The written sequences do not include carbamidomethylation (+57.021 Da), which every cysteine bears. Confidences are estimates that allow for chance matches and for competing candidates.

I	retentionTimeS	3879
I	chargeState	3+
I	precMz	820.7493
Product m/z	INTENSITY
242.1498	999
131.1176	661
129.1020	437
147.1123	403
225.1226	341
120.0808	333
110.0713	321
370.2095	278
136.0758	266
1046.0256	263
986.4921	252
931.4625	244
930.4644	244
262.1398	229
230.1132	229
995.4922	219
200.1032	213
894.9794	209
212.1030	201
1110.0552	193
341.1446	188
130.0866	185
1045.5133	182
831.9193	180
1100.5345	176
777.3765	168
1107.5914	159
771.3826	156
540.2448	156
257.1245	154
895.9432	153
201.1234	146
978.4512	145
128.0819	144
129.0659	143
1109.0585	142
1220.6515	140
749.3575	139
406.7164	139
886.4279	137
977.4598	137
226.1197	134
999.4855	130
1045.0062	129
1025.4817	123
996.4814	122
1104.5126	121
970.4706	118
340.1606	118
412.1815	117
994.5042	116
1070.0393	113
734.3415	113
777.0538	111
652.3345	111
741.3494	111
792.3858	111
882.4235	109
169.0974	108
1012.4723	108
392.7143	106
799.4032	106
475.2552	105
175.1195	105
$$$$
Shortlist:
* LQQTQAQVDEVVDIM[+31.9898]RVNVDK: 0.85
Chemical formula: C102H174N30O38S
Precursor mass error: -2.7 ppm
Bond coverage: 10 of 20
Precursor neutral mass: 2459.226 Da
Stretches of unproven order: L1-Q2, V8-V11, V12-V17, N18-V19
Annotated peaks: y1-H2O 129.10 | y1-NH3 130.09 | y1 147.11 | b2-NH3 225.12 | b2 242.15 | y2 262.14 | b3 370.21 | y4 475.26 | b6-H2O 652.33 | y14++ 831.92 | y15++ 895.94 | y16++ 931.46 | y17-H2O++ 986.49 | b9-H2O 994.50 | y17++ 995.49 | y18++ 1046.03 | y19++ 1110.06 | y10 1220.65

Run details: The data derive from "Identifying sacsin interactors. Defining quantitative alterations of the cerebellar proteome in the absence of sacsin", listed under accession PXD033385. Species listed for the study: Homo sapiens and Mus musculus. Mouse cerebellum lysed in 8 M urea, in-solution trypsin digestion, label-free nLC-ESI-MS/MS on Orbitrap Exploris 480; sacsin immunoprecipitation eluates from differentiated SH-SY5Y cells analysed on Q Exactive HF. Experimental condition: strain: C57BL/6; material: cerebellum; genotype: Sacs knockout; extract: whole tissue lysate (8 M urea); method: Orbitrap Exploris 480. Digestion protease: trypsin. Fragmented using HCD.